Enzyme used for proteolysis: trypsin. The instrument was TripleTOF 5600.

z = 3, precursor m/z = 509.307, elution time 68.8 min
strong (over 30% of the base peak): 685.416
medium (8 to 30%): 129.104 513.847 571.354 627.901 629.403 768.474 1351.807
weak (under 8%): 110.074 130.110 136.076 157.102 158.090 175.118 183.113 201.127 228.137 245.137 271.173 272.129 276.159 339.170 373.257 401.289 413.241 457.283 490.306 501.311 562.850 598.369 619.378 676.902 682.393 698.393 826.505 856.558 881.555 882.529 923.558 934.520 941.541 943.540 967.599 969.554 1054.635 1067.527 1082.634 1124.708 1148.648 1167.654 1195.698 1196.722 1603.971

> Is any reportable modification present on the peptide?
Negative.

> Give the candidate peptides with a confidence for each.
{"GVDLDKLREVLLR": 0.99}

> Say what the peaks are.
129.10 = a2, 158.09 = y1-NH3, 175.12 = y1, 271.17 = y2-NH3, 272.13 = b3, 401.29 = y3, 457.28 = y11 3+, 490.31 = y12 3+, 513.85 = y8 2+, 562.85 = y9-NH3 2+, 571.35 = y9 2+, 619.38 = y10-NH3 2+, 627.90 = y10 2+, 629.40 = y5, 676.90 = y11-NH3 2+, 685.42 = y11 2+, 768.47 = y6-NH3, 881.56 = y7-NH3, 1351.81 = b12